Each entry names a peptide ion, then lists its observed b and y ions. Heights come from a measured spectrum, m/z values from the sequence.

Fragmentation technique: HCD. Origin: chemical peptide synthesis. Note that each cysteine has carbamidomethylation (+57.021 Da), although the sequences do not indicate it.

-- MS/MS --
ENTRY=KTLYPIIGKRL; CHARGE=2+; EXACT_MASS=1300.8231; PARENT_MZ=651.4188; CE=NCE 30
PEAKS
132.102 1.12 [y1]
230.150 6.34 [b2]
288.203 2.37 [y2]
343.234 4.13 [b3]
398.774 9.70 [y7(2+)]
473.319 6.85 [y4]
480.305 5.63 [y8(2+)]
506.297 13.70 [b4]
536.847 2.41 [y9(2+)]
585.872 1.33 [b10(2+)]
586.404 5.12 [y5]
587.371 4.71 [y10(2+)]
699.488 3.91 [y6]
716.434 1.33 [b6]
796.540 100.00 [y7]
829.518 1.36 [b7]
959.604 27.12 [y8]
1072.688 21.92 [y9]
1173.735 18.60 [y10]

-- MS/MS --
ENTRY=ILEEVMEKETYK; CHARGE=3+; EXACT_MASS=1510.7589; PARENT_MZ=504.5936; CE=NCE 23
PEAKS
147.113 1.60 [y1]
227.175 13.32 [b2]
356.218 0.56 [b3]
411.224 0.57 [y3]
464.726 0.87 [y7(2+)]
485.261 0.45 [b4]
514.260 2.45 [y8(2+)]
540.266 0.44 [y4]
578.781 6.76 [y9(2+)]
584.329 0.88 [b5]
643.303 100.00 [y10(2+)]
668.361 1.24 [y5]
699.845 60.50 [y11(2+)]
797.404 1.22 [y6]
928.444 1.82 [y7]
1027.513 0.94 [y8]
1156.555 0.48 [y9]
1202.597 0.41 [b10]

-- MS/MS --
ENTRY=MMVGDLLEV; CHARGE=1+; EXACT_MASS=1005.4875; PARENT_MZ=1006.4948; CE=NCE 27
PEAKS
247.129 6.67 [y2]
263.088 32.59 [b2]
360.213 7.59 [y3]
362.157 10.77 [b3]
419.178 4.01 [b4]
534.205 53.76 [b5]
588.324 10.82 [y5]
645.345 5.49 [y6]
647.289 100.00 [b6]
744.414 24.00 [y7]
760.373 91.99 [b7]
889.416 68.80 [b8]

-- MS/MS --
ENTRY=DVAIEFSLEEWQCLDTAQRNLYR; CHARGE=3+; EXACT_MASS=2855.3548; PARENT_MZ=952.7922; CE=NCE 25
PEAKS
175.119 2.00 [y1]
215.103 34.06 [b2]
286.140 85.55 [b3]
338.182 0.55 [y2]
399.224 23.40 [b4]
425.238 0.74 [y6(2+)]
511.281 2.59 [y8(2+)]
528.266 15.81 [b5]
568.794 2.83 [y9(2+)]
675.335 6.79 [b6]
705.351 7.97 [y11(2+)]
721.410 0.73 [y5]
762.367 3.92 [b7]
769.381 7.37 [y12(2+)]
862.420 19.75 [y13(2+)]
875.451 2.73 [b8]
920.506 1.13 [y7]
926.942 22.73 [y14(2+)]
991.463 44.29 [y15(2+)]
1004.494 2.37 [b9]
1021.554 5.44 [y8]
1048.005 26.44 [y16(2+)]
1091.521 62.11 [y17(2+)]
1133.536 1.23 [b10]
1136.581 0.72 [y9]
1165.055 76.71 [y18(2+)]
1229.576 100.00 [y19(2+)]
1286.118 22.74 [y20(2+)]
1321.637 19.51 [y21(2+)]

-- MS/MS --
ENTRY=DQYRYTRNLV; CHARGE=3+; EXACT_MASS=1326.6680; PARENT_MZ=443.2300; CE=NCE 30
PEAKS
118.086 20.91 [y1]
231.170 2.43 [y2]
244.093 8.17 [b2]
282.132 0.54 [b4(2+)]
461.267 8.80 [y7(2+)]
492.238 3.82 [b7(2+)]
501.314 3.41 [y4]
542.799 100.00 [y8(2+)]
549.260 21.73 [b8(2+)]
563.257 1.22 [b4]
602.362 3.54 [y5]
605.802 8.48 [b9(2+)]
606.828 9.38 [y9(2+)]
765.425 3.15 [y6]

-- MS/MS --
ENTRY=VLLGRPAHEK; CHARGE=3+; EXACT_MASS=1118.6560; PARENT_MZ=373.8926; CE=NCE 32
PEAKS
147.113 39.48 [y1]
213.160 24.24 [b2]
276.155 27.64 [y2]
291.156 1.12 [y5(2+)]
369.206 1.61 [y6(2+)]
397.717 23.60 [y7(2+)]
413.214 11.92 [y3]
454.259 100.00 [y8(2+)]
484.251 2.15 [y4]
510.801 41.36 [y9(2+)]
581.304 18.42 [y5]
707.456 0.76 [b7]
737.405 1.16 [y6]
794.427 28.32 [y7]
907.511 11.13 [y8]

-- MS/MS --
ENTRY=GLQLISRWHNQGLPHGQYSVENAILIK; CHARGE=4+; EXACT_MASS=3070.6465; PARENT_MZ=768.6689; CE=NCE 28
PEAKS
147.113 67.87 [y1]
171.113 41.63 [b2]
187.144 5.81 [y3(2+)]
260.197 53.08 [y2]
299.171 92.33 [b3]
373.281 39.65 [y3]
412.255 38.50 [b4]
486.365 9.92 [y4]
525.340 4.99 [b5]
546.309 24.55 [b9(2+)]
557.402 5.73 [y5]
575.329 7.92 [y10(2+)]
579.981 14.71 [b15(3+)]
580.321 11.35 [y16(3+)]
598.989 13.76 [b16(3+)]
603.331 30.47 [b10(2+)]
641.675 67.19 [b17(3+)]
667.360 23.58 [b11(2+)]
667.869 14.04 [y12(2+)]
671.445 19.59 [y6]
695.871 20.96 [b12(2+)]
696.029 28.78 [b18(3+)]
706.708 5.99 [y19(3+)]
725.040 16.39 [b19(3+)]
752.413 56.88 [b13(2+)]
758.063 4.61 [b20(3+)]
768.734 54.98 [y20(3+)]
784.925 48.17 [y14(2+)]
800.488 38.84 [y7]
800.939 9.90 [b14(2+)]
801.077 26.37 [b21(3+)]
820.768 7.57 [y21(3+)]
839.091 80.52 [b22(3+)]
841.467 7.92 [y15(2+)]
849.779 64.31 [y22(3+)]
862.770 100.00 [b23(3+)]
869.468 34.91 [b15(2+)]
869.978 36.60 [y16(2+)]
887.473 85.16 [y23(3+)]
897.979 5.57 [b16(2+)]
899.556 27.61 [y8]
900.465 14.01 [b24(3+)]
925.168 92.14 [y24(3+)]
934.007 12.67 [y17(2+)]
954.552 10.70 [b8]
962.008 7.47 [b17(2+)]
967.854 46.19 [y25(3+)]
986.588 47.83 [y9]
991.029 22.06 [y18(2+)]
1091.611 8.67 [b9]
1136.590 5.67 [b20(2+)]
1149.651 40.72 [y10]
1201.112 16.69 [b21(2+)]
1205.654 6.18 [b10]
1258.133 9.14 [b22(2+)]
1293.652 27.76 [b23(2+)]
1333.712 5.19 [b11]
1334.731 20.07 [y12]
1350.194 4.54 [b24(2+)]
1406.736 5.76 [b25(2+)]
1568.843 6.29 [y14]